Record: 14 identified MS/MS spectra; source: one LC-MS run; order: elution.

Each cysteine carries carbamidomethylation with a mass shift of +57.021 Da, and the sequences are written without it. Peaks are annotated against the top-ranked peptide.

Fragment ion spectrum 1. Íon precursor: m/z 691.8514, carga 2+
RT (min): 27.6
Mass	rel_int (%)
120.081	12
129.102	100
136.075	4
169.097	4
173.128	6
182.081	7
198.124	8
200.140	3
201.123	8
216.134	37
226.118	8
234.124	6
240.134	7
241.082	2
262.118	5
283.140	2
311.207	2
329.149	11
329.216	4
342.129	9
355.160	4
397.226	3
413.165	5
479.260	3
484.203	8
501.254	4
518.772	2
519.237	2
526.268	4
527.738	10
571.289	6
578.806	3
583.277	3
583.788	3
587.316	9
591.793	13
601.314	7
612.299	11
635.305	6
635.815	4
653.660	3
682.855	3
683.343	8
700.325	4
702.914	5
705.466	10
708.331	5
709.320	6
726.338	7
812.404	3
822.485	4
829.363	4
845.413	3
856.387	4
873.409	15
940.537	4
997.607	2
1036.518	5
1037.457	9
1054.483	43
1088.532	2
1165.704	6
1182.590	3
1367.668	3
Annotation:
mz,ion
182.081,y1 +Y
329.149,y2 +F
571.289,y4 +KN
700.325,y5 +E
829.363,y6 +E
1054.483,y8 +PQ
527.738,y8²⁺
1182.590,y9 +K
591.793,y9²⁺
635.305,y10²⁺ +S
201.123,b2 +IS
329.216,b3 +K
812.404,b7
601.314,b10²⁺ +KNF
1037.457,y8-NH3
519.237,y8-NH3²⁺
583.277,y9-NH3²⁺
311.207,b3-H2O
518.772,b9-H2O²⁺
173.128,a2
682.855,precursor-H2O²⁺
683.343,precursor-NH3²⁺
355.160,PQE internal
484.203,PQEE internal
612.299,PQEEK internal
726.338,PQEEKN internal
120.081,imm F
136.075,imm Y
First choice: ISKPQEEKNFY - almost certain
Modifications: none | Molecular formula: C63H95N15O20 | Bonds covered: 8 of 10 | Observed mass: 1381.688 Da

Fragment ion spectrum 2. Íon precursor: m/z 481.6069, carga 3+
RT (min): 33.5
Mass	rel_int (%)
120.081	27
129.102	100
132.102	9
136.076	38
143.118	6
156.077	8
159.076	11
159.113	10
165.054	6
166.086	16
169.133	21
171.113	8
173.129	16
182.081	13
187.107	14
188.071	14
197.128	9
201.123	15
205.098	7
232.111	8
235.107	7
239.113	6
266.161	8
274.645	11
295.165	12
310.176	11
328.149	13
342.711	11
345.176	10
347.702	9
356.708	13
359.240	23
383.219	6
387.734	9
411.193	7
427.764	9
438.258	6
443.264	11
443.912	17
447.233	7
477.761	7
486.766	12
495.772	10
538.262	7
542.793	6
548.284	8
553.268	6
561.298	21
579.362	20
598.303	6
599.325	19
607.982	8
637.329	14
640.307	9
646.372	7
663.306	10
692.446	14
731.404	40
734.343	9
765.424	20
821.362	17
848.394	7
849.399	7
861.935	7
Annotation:
mz,ion
132.102,y1 +L
359.240,y3 +AR
561.298,y5 +SD
731.404,y7 +GL
443.264,y12³⁺
599.325,b5
356.708,b6²⁺ +I
542.793,b10²⁺
347.702,b6-H2O²⁺
159.076,a2
First choice: DARQKIGLSDARL - highly likely
Modifications: none | Molecular formula: C60H107N21O20 | Bonds covered: 6 of 12 | Observed mass: 1441.799 Da

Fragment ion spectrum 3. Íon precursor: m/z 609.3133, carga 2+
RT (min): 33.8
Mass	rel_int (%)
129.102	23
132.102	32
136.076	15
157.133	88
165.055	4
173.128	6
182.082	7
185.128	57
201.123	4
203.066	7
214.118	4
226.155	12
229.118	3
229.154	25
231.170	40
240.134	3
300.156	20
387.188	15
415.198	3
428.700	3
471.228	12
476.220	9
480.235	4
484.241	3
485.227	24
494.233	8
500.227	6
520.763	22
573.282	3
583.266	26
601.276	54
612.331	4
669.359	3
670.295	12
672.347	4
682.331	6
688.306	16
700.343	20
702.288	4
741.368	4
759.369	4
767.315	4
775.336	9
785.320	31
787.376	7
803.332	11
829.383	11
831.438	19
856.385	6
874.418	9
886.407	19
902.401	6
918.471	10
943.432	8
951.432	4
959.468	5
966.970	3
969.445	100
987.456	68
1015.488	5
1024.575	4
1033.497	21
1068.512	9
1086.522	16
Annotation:
mz,ion
132.102,y1 +L
231.170,y2 +V
831.438,y8
918.471,y9 +S
1033.497,y10 +D
185.128,b2 +AL
300.156,b3 +D
387.188,b4 +S
484.241,b5 +P
612.331,b6 +K
669.359,b7 +G
829.383,b8 +C
415.198,b8²⁺
886.407,b9 +G
987.456,b10 +T
494.233,b10²⁺
1086.522,b11 +V
1015.488,y10-H2O
969.445,b10-H2O
485.227,b10-H2O²⁺
1068.512,b11-H2O
157.133,a2
959.468,a10
173.128,TV-CO internal
201.123,TV internal
203.066,DS internal
226.155,PK internal
229.118,LD internal
500.227,PKGCG internal
601.276,PKGCGT internal
First choice: ALDSPKGCGTVL - almost certain
Modifications: only the fixed ones | Molecular formula: C51H88N14O18S | Bonds covered: 10 of 11 | Observed mass: 1216.612 Da

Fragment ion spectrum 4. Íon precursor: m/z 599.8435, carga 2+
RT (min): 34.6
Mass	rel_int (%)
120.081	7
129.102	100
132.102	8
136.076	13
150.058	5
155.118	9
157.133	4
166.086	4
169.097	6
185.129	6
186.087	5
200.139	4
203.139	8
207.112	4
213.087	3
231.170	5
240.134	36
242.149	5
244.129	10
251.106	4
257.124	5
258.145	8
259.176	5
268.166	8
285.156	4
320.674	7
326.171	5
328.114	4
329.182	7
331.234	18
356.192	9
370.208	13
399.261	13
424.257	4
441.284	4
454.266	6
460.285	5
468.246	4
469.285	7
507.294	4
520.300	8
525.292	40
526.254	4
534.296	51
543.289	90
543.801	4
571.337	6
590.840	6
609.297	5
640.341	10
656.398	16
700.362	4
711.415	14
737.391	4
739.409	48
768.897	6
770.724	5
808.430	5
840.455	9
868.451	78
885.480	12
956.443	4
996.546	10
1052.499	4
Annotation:
mz,ion
132.102,y1 +L
203.139,y2 +A
331.234,y3 +K
656.398,y6 +PVE
543.289,b5
640.341,b6 +P
320.674,b6²⁺
739.409,b7 +V
370.208,b7²⁺
868.451,b8 +E
996.546,b9 +K
534.296,b10²⁺ +A
185.129,y2-H2O
525.292,b10-H2O²⁺
711.415,a7
840.455,a8
590.840,precursor-H2O²⁺
200.139,KA internal
213.087,DP internal
240.134,EK-H2O internal
258.145,EK internal
326.171,LDP internal
329.182,EKA internal
454.266,PVEK internal
First choice: RGTLDPVEKAL - almost certain
Modifications: none | Molecular formula: C52H91N15O17 | Bonds covered: 6 of 10 | Observed mass: 1197.672 Da

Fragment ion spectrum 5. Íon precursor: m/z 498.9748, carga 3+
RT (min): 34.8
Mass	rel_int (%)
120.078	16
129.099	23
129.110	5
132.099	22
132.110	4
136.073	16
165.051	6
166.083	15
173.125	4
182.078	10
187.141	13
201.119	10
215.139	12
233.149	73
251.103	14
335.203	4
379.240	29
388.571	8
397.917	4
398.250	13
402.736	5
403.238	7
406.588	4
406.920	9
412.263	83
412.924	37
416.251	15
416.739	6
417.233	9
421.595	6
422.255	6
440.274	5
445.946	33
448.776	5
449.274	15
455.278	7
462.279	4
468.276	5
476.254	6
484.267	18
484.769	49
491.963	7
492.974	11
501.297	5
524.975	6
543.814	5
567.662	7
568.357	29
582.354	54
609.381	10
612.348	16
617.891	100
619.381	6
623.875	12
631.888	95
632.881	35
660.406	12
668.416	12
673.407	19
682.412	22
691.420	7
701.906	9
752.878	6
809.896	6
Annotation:
mz,ion
233.149,y2 +TL
398.250,b4
612.348,b6 +VD
448.776,b8²⁺ +RK
582.354,b11²⁺ +GPL
631.888,b12²⁺ +V
682.412,b13²⁺ +T
215.139,y2-H2O
468.276,b9-H2O²⁺
673.407,b13-H2O²⁺
492.974,precursor-H2O³⁺
First choice: RAAVVDRKGPLVTL - highly likely
Modifications: none | Molecular formula: C66H119N21O18 | Bonds covered: 6 of 13 | Observed mass: 1493.903 Da

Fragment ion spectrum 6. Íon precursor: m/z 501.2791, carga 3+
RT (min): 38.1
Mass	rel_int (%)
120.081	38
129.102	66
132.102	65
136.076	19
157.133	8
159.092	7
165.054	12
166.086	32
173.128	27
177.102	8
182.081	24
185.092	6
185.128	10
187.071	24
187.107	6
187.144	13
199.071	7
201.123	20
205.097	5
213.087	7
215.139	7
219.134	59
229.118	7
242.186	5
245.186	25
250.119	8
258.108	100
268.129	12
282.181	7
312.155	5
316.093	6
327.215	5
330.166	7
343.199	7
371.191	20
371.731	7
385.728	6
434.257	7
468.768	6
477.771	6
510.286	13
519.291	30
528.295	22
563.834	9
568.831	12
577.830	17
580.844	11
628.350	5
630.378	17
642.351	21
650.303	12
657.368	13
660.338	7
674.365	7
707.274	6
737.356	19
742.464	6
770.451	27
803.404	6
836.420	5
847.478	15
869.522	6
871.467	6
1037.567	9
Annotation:
mz,ion
132.102,y1 +L
219.134,y2 +S
657.368,b6
770.451,b7 +L
385.728,b7²⁺
434.257,b8²⁺ +P
477.771,b9²⁺ +S
528.295,b10²⁺ +T
577.830,b11²⁺ +V
642.351,b12²⁺ +E
201.123,y2-H2O
330.166,y3-H2O
468.768,b9-H2O²⁺
1037.567,b10-H2O
519.291,b10-H2O²⁺
First choice: KRSVGELPSTVESL - almost certain
Modifications: none | Molecular formula: C64H112N18O23 | Bonds covered: 8 of 13 | Observed mass: 1500.815 Da

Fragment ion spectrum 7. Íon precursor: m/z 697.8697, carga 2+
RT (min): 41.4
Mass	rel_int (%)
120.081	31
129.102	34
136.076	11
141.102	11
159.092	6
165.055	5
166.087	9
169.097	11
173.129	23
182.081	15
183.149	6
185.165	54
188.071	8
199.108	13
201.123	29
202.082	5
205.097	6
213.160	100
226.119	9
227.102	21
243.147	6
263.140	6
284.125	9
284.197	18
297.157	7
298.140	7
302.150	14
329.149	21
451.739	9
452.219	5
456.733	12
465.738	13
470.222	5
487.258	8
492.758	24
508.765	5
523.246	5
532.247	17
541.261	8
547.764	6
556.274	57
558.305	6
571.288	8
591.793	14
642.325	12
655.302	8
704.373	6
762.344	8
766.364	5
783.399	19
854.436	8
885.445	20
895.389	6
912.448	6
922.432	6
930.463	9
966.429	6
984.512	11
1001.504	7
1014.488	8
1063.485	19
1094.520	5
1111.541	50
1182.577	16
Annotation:
mz,ion
182.081,y1 +Y
329.149,y2 +F
571.288,y4 +NK
642.325,y5 +A
885.445,y8 +GSV
1014.488,y9 +E
1111.541,y10 +P
556.274,y10²⁺
1182.577,y11 +A
591.793,y11²⁺
213.160,b2 +VL
284.197,b3 +A
1094.520,y10-NH3
547.764,y10-NH3²⁺
185.165,a2
141.102,AP-CO internal
169.097,AP internal
199.108,PE-CO internal
227.102,PE internal
243.147,NK internal
284.125,PEG internal
298.140,APE internal
470.222,PEGSV internal
541.261,PEGSVA internal
120.081,imm F
136.076,imm Y
First choice: VLAPEGSVANKFY - almost certain
Modifications: none | Molecular formula: C65H99N15O19 | Bonds covered: 8 of 12 | Observed mass: 1393.725 Da

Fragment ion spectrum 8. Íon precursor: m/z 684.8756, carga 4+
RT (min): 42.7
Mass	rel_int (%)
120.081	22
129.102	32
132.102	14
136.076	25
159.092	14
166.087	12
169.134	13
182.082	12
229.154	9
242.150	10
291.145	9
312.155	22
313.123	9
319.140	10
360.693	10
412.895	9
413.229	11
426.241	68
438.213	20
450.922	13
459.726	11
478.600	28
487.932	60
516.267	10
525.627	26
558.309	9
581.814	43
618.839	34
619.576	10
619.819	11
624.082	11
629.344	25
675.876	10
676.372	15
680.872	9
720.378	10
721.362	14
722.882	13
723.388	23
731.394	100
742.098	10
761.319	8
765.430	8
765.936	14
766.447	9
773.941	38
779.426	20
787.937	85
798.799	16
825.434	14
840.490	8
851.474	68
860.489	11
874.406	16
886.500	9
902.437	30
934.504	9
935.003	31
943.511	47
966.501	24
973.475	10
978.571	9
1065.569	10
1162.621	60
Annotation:
mz,ion
132.102,y1 +L
851.474,y7
426.241,y7²⁺
966.501,y8 +D
1065.569,y9 +V
1162.621,y10 +P
581.814,y10²⁺
618.839,b10²⁺
412.895,b10³⁺
731.394,b12²⁺ +PQ
487.932,b12³⁺
787.937,b13²⁺ +L
525.627,b13³⁺
943.511,b16²⁺ +PVD
629.344,b16³⁺
722.882,b12-NH3²⁺
779.426,b13-NH3²⁺
934.504,b16-H2O²⁺
935.003,b16-NH3²⁺
242.150,QL internal
312.155,PVD internal
720.378,PHRDTI internal
159.092,imm W
413.229,b10³⁺+i
723.388,b12-NH3²⁺+i
First choice: RRRGPVWQEAPQLPVDPHRDTIL - highly likely
Modifications: none | Molecular formula: C121H194N40O33 | Bonds covered: 7 of 22 | Observed mass: 2735.473 Da

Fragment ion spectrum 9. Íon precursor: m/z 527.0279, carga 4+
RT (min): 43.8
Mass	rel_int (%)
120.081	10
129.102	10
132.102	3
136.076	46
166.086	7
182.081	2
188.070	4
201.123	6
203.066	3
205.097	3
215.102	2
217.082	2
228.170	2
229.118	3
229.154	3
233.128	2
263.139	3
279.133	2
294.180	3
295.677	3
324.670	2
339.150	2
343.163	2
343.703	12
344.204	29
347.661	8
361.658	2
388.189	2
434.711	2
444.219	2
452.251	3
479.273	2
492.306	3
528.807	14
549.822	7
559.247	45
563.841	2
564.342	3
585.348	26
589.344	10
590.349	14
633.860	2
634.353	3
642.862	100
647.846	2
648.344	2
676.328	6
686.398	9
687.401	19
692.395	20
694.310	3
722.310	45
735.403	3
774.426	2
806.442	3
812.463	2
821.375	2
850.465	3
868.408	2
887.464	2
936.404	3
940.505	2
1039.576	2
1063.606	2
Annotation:
mz,ion
205.097,y1 +W
479.273,y8²⁺
528.807,y9²⁺ +V
585.348,y10²⁺ +I
642.862,y11²⁺ +D
692.395,y12²⁺ +V
444.219,b4
559.247,b5 +D
722.310,b6 +Y
361.658,b6²⁺
821.375,b7 +V
936.404,b8 +D
940.505,y8-NH3
1039.576,y9-NH3
633.860,y11-H2O²⁺
634.353,y11-NH3²⁺
201.123,DI-CO internal
215.102,VD internal
217.082,SE internal
229.118,DI internal
263.139,YV internal
136.076,imm Y
First choice: ARSEDYVDIVQGRRVGVW - highly likely
Modifications: none | Molecular formula: C92H145N29O28 | Bonds covered: 8 of 17 | Observed mass: 2104.082 Da

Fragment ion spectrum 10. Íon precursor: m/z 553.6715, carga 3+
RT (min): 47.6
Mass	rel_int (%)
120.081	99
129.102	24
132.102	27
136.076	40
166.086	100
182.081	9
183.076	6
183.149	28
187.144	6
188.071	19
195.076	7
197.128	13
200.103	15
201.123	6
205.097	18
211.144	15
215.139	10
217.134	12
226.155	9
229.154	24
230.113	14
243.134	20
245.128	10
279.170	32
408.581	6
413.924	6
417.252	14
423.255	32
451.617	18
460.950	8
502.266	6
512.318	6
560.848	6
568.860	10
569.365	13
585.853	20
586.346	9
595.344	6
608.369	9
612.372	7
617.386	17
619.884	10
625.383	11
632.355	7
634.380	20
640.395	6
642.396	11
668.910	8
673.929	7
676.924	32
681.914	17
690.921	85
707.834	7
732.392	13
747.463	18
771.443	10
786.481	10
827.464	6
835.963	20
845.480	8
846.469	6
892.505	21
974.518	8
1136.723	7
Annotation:
mz,ion
166.086,y1 +F
279.170,y2 +I
245.128,b2 +FP
502.266,b4 +KE
585.853,b10²⁺
634.380,b11²⁺ +P
690.921,b12²⁺ +I
747.463,b13²⁺ +I
681.914,b12-H2O²⁺
217.134,a2
120.081,imm F
First choice: FPKEGRKILTPIIF - highly likely
Modifications: none | Molecular formula: C81H131N19O18 | Bonds covered: 6 of 13 | Observed mass: 1657.993 Da

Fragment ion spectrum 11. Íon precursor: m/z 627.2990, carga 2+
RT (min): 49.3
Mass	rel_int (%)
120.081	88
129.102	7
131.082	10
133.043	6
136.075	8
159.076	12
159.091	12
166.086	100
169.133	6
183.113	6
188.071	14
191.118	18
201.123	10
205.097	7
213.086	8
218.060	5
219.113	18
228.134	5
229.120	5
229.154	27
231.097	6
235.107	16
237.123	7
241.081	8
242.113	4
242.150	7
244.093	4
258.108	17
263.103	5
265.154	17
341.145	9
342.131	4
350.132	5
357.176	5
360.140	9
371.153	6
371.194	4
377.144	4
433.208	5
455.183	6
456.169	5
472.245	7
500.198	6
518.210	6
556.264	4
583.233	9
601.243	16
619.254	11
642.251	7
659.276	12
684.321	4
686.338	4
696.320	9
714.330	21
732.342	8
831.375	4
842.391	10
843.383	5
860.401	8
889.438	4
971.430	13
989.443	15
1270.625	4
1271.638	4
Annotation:
mz,ion
166.086,y1 +F
265.154,y2 +V
159.076,b2 +SA
518.210,b5 +TEE
619.254,b6 +T
732.342,b7 +L
860.401,b8 +Q
989.443,b9 +E
242.113,b3-H2O
371.153,b4-H2O
500.198,b5-H2O
601.243,b6-H2O
714.330,b7-H2O
842.391,b8-H2O
971.430,b9-H2O
131.082,a2
201.123,EV-CO internal
213.086,TE-H2O internal
229.120,EV internal
231.097,TE internal
242.150,LQ internal
258.108,QE internal
342.131,TEE-H2O internal
357.176,QEV internal
360.140,TEE internal
371.194,LQE internal
120.081,imm F
First choice: SATEETLQEVF - almost certain
Modifications: none | Molecular formula: C54H84N12O22 | Bonds covered: 7 of 10 | Observed mass: 1252.583 Da

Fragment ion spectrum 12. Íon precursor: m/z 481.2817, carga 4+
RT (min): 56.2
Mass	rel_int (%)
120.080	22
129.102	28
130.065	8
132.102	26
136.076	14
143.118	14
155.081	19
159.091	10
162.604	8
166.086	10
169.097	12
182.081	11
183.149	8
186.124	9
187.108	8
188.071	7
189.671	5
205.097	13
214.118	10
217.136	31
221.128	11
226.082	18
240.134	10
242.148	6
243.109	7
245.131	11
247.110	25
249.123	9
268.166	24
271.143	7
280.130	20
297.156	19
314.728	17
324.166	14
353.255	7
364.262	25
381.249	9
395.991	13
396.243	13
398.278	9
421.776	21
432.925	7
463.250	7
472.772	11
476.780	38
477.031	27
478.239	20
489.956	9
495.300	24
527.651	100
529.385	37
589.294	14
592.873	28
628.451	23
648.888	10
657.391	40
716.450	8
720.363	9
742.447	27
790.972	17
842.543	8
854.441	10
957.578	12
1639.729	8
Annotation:
mz,ion
132.102,y1 +L
529.385,y4 +KRL
628.451,y5 +V
314.728,y5²⁺
364.262,y6²⁺ +V
842.543,y7 +D
421.776,y7²⁺
957.578,y8 +D
592.873,y10²⁺ +KV
657.391,y11²⁺ +E
742.447,y13²⁺ +GI
495.300,y13³⁺
790.972,y14²⁺ +P
527.651,y14³⁺
395.991,y14⁴⁺
243.109,b2 +QN
648.888,y11-NH3²⁺
226.082,b2-NH3
324.166,b3-H2O
478.239,b5-H2O
720.363,b7-H2O
589.294,b11-H2O²⁺
476.780,precursor-H2O⁴⁺
477.031,precursor-NH3⁴⁺
155.081,PG internal
186.124,NV-CO internal
214.118,NV internal
268.166,PGI internal
396.243,y14⁴⁺+i
First choice: QNVPGIEKVDDVVKRLL - almost certain
Modifications: none | Molecular formula: C85H148N24O26 | Bonds covered: 11 of 16 | Observed mass: 1921.098 Da

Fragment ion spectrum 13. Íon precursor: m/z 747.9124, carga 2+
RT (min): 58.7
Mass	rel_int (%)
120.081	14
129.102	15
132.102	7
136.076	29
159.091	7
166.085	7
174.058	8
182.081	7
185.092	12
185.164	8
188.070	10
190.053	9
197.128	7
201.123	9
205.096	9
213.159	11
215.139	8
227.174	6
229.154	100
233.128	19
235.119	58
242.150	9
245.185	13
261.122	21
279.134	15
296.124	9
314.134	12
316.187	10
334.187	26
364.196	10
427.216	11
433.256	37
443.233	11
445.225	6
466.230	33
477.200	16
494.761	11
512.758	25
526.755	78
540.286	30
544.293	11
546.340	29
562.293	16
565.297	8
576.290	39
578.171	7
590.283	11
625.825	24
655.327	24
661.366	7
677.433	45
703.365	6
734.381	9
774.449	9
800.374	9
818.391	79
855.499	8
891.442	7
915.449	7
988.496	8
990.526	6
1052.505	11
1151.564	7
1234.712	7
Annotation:
mz,ion
132.102,y1 +L
245.185,y2 +L
677.433,y6
1234.712,y11
261.122,b2 +YP
477.200,b4 +SE
590.283,b5 +I
703.365,b6 +L
818.391,b7 +D
915.449,b8 +P
1052.505,b9 +H
526.755,b9²⁺
1151.564,b10 +V
576.290,b10²⁺
625.825,b11²⁺ +V
227.174,y2-H2O
774.449,y7-H2O
800.374,b7-H2O
233.128,a2
296.124,PSE-H2O internal
314.134,PSE internal
334.187,PHV internal
427.216,PSEI internal
433.256,PHVV internal
546.340,PHVVL internal
655.327,PSEILD internal
136.076,imm Y
First choice: YPSEILDPHVVLL - highly likely
Modifications: none | Molecular formula: C71H111N15O20 | Bonds covered: 10 of 12 | Observed mass: 1493.810 Da

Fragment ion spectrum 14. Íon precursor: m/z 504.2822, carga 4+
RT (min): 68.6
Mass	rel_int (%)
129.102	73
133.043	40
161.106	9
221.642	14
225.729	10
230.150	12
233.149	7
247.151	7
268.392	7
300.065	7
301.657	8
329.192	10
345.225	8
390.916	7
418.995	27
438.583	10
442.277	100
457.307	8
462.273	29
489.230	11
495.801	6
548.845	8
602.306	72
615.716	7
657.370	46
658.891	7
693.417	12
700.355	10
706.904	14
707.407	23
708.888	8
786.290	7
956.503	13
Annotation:
mz,ion
345.225,y3 +GRL
442.277,y4 +P
221.642,y4²⁺
602.306,y5 +C
301.657,y5²⁺
230.150,b2 +TK
548.845,b11²⁺
657.370,b13²⁺ +CG
438.583,b13³⁺
706.904,b14²⁺ +V
133.043,imm C(cam)
First choice: TKKVGKAPKSACGVCPGRL - highly likely
Modifications: only the fixed ones | Molecular formula: C85H152N28O24S2 | Bonds covered: 6 of 18 | Observed mass: 2013.100 Da

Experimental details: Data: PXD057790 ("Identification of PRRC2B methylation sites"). The sample was taken from Homo sapiens. Sample conditions: strain: HEK 293T; extract: chymotrypsin digest. The digest was prepared with chymotrypsin. Instrument = Q Exactive; fragmentation = HCD.